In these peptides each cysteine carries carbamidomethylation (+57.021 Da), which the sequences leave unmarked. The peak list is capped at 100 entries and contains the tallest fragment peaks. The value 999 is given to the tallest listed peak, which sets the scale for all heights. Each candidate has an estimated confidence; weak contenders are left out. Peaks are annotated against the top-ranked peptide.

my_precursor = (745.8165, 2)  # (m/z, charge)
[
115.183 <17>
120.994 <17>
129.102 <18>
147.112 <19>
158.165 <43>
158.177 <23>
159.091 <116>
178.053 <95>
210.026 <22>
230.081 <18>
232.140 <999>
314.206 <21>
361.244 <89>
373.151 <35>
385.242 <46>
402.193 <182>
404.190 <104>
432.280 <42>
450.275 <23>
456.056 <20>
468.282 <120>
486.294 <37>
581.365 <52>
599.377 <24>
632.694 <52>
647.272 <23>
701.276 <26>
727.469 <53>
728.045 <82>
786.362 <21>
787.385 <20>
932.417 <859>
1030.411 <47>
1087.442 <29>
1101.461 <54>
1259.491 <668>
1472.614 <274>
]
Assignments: 232.140 y2 | 404.190 y4 | 647.272 y7 | 402.193 y8²⁺ | 932.417 y9 | 373.151 b3 | 1087.442 b10 | 1259.491 b12 | 1030.411 y10-NH3 | 1101.461 y11-NH3 | 159.091 immonium W
First choice: (ac)-SGWADERGGEGDGR [0.90]
Mods: acetylation on the N-terminus | Molecular formula: C59H87N21O25 | Mass error: +0.2 ppm | Protein match: Serine/arginine-rich splicing factor 9 (SRSF9, Q13242) | Location: 2-15 | Observed mass: 1489.618 Da | Stretches of unproven order: S1-W3, A4-D5, G8-E10, G11-D12, G13-R14

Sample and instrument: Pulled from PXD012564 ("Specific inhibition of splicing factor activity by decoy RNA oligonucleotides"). The analysed material came from Homo sapiens. Sample conditions: strain: HEK293; material: nuclear extract; extract: biotinylated RNA oligonucleotide pull-down. Enzyme: trypsin. Acquisition instrument: Q Exactive. Fragment peaks have been charge-reduced to 1+ wherever their charge could be determined.